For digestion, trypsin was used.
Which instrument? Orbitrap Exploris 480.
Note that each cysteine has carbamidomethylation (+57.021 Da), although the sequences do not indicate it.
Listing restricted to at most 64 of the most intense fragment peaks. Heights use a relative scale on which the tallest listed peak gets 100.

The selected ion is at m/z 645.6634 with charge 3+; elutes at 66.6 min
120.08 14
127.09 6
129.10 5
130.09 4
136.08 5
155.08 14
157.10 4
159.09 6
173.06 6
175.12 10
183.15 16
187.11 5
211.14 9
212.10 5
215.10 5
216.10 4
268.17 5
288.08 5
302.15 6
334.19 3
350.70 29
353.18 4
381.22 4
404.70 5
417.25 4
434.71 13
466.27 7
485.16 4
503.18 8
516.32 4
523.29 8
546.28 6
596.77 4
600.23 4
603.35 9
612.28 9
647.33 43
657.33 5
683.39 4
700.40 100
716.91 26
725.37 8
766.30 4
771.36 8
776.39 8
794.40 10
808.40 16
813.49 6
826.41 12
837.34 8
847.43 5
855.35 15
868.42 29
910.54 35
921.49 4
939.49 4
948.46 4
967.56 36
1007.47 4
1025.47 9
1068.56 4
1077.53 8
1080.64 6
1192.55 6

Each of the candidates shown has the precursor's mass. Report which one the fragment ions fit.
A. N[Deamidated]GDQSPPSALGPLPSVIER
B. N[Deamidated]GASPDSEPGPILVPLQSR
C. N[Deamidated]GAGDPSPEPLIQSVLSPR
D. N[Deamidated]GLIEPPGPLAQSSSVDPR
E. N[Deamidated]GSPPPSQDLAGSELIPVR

Answer: A

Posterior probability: 98%
Peak annotations:
  700.40 y6
  967.56 y9
  910.54 y8
  350.70 y6²⁺
  716.91 y14²⁺
  183.15 internal PL-CO
  855.35 b9
  155.08 internal GP
  175.12 y1
  1025.47 b11
  603.35 y5
  211.14 internal PL
  837.34 b9-H2O
  503.18 b5
  523.29 internal PPSALG
  466.27 internal PPSAL
  813.49 y7
  127.09 internal GP-CO
  173.06 b2
  1080.64 y10
  288.08 b3
  187.11 internal SV
  268.17 internal LGP
  353.18 internal PPSA
  516.32 y4
  216.10 internal QS
  766.30 b8-H2O
  600.23 b6
  485.16 b5-H2O
  417.25 y3